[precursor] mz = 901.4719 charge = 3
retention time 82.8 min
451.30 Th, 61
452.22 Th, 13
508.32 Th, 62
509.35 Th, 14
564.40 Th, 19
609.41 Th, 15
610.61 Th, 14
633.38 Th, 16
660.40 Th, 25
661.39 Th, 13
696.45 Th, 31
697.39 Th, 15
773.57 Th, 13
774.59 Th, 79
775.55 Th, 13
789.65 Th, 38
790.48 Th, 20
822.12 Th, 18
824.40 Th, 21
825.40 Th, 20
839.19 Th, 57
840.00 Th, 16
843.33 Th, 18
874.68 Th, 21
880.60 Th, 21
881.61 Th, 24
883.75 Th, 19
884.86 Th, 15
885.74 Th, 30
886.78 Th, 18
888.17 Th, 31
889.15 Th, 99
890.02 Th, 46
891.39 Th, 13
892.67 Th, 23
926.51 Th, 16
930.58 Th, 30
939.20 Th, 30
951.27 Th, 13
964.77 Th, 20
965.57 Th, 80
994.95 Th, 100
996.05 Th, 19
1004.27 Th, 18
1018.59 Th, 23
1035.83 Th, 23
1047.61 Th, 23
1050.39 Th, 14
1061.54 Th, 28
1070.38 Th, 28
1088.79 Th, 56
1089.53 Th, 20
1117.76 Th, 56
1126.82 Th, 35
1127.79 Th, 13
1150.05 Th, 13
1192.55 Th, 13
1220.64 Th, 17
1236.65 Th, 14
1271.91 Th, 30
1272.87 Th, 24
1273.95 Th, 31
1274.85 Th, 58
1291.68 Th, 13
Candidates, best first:
- (tmtpro)-FEDQPEGIDLEVVTESTGK(tmtpro) selected as M+1 (prob. 70%)
Annotated peaks: 451.30 = y1; 508.32 = y2; 509.35 = y2 isotope; 609.41 = y3; 696.45 = y4; 697.39 = y4 isotope; 789.65 = b11 2+; 824.40 = b4; 839.19 = b12 2+; 891.39 = y14 2+; 926.51 = y6; 939.20 = b14 2+; 1050.39 = b6; 1061.54 = y17 2+; 1088.79 = b17-H2O 2+; 1089.53 = b7-H2O; 1220.64 = b8

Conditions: Sample from Homo sapiens. The sample: strain: HEK293T; material: cultured cells; extract: AHA-labelled newly synthesized proteins, streptavidin enrichment. Digestion enzyme: trypsin. Instrument: Orbitrap Fusion Lumos, CID. Fragment masses are of low resolution, good to about 0.5 m/z.